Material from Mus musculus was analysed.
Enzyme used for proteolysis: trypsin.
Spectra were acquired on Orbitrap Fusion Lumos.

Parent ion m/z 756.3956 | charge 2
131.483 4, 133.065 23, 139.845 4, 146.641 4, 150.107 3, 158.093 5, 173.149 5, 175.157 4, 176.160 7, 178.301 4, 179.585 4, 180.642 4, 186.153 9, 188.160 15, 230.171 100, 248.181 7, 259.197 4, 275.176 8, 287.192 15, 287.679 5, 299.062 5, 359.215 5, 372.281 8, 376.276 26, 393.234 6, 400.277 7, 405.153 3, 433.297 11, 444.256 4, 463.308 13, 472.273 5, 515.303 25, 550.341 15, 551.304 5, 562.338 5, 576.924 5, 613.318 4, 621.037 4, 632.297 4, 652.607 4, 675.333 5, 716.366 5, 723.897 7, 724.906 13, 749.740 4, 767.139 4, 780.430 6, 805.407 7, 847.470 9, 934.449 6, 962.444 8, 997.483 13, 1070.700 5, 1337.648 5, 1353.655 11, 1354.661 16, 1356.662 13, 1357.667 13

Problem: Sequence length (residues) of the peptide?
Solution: It contains 10 residues.

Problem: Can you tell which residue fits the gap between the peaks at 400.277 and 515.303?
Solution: It works out to 115.026, which fits aspartate (D) (residue mass 115.027).

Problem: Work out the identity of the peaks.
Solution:
ion	m/z
tag ion	230.171
y1	376.276
b3	515.303
y3	550.341
b1	287.192
y7	997.483
y2	463.308
a2	372.281
b7	962.444
b2	400.277
a7	934.449
y5	780.430
b4	675.333
a1	259.197

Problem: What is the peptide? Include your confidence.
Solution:
1. (+229.16)-GLDC(+57.02)GTESSK(+229.16), 0.99

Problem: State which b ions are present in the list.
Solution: b1, b2, b3, b4 and b7.

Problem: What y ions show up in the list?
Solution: y1, y2, y3, y5 and y7.

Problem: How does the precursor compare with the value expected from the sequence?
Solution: With a calculated m/z of 756.3924, the error comes to +4.2 ppm.

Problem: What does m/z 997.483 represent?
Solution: m/z 997.483 represents y7, namely the last 7 residues (CGTESSK), charge 1+.